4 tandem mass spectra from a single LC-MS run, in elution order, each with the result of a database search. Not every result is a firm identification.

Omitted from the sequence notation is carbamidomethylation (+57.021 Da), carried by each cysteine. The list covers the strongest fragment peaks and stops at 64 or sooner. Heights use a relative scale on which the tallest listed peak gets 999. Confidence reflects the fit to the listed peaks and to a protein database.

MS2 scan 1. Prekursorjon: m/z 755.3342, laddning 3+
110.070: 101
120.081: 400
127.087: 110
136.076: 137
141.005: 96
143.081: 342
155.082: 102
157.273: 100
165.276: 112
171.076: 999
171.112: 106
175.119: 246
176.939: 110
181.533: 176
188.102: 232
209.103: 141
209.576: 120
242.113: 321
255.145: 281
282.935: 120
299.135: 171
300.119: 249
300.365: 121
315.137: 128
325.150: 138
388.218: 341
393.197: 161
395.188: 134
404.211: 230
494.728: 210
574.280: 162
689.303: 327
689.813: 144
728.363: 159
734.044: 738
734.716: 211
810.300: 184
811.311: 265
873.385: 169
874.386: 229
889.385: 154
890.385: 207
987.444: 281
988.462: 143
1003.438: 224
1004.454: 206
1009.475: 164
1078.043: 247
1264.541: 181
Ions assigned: no assignments
Peptide: unknown
Neutral mass: 2262.981 Da

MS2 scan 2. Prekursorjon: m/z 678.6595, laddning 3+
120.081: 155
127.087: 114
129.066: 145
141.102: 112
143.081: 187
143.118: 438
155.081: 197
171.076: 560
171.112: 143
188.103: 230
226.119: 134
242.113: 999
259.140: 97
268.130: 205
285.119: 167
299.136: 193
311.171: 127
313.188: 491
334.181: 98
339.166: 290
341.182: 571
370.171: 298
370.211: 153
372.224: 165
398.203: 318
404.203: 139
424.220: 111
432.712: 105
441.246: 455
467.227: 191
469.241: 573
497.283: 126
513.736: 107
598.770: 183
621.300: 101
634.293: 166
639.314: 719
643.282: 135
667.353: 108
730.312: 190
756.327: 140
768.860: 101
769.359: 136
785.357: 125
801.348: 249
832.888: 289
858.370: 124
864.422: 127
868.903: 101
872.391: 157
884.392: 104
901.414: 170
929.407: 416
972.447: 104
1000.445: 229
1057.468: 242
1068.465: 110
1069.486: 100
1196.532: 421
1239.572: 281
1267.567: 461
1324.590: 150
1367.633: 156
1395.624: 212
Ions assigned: no assignments
Peptide: unidentified
Neutral mass: 2032.957 Da

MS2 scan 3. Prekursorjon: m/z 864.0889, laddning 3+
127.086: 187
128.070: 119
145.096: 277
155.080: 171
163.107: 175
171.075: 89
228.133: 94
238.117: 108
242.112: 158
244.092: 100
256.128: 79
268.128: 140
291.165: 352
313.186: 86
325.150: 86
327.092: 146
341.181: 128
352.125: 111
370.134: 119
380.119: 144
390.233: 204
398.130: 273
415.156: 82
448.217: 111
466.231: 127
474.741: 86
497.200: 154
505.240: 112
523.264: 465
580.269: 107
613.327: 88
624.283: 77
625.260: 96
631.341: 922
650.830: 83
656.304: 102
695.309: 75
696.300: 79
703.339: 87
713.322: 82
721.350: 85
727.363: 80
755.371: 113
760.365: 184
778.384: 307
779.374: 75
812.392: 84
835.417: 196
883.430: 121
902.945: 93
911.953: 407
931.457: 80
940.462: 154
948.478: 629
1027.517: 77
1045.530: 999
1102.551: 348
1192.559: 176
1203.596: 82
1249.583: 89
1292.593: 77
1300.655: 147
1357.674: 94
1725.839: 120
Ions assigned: no assignments
Peptide: unidentified
Neutral mass: 2589.245 Da

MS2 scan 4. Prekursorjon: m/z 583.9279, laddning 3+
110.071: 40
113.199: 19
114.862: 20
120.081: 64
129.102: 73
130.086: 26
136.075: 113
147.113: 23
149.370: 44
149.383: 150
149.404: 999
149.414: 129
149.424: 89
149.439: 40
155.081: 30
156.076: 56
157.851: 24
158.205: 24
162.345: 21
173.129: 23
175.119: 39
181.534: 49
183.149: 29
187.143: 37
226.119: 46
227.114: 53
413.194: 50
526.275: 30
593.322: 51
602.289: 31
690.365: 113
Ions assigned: no assignments
Peptide: no reliable match
Neutral mass: 1748.762 Da

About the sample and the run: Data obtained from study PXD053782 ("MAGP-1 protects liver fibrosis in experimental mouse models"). Organism: Mus musculus. The sample: material: liver extracellular matrix scaffold; genotype: wild type (Mfap2+/+ littermate); treatment: carbon tetrachloride (CCl4) injection; time: 8 weeks of CCl4; extract: decellularized insoluble matrix, in-solution digest. Peptides were generated by digestion with trypsin. Recorded with HCD fragmentation (instrument: LTQ Orbitrap Elite).